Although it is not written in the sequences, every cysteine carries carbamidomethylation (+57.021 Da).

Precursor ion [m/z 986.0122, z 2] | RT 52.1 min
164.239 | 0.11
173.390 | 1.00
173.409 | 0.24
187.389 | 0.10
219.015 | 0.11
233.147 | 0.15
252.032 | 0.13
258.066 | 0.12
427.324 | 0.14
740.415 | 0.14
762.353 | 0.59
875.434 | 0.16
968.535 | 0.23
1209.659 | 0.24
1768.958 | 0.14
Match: IVDAIDLLDQLPTDSETL
Confidence: 90%
Formula: C86H143N19O33; Theoretical neutral mass: 1970.0096 Da; Mass error: +0.1 ppm; Cleavages seen: 5 of 17; Source protein: Nucleoside triphosphate pyrophosphohydrolase (mazG, A0A0D8FXT1); Measured neutral mass: 1970.010 Da; Peptide ends: one end was not made by the enzyme
Annotated peaks:
- 233.147: y2+
- 740.415: b7+
- 762.353: y7+
- 875.434: y8+
- 968.535: b9+
- 1209.659: b11+

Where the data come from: Taxonomy: Ferrimicrobium acidiphilum DSM 19497. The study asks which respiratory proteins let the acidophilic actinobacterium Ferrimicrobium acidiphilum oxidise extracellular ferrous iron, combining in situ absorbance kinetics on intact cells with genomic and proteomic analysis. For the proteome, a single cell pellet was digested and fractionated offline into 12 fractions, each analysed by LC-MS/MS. The enzyme used for digestion was trypsin. Instrument: Orbitrap Fusion; fragmentation: HCD.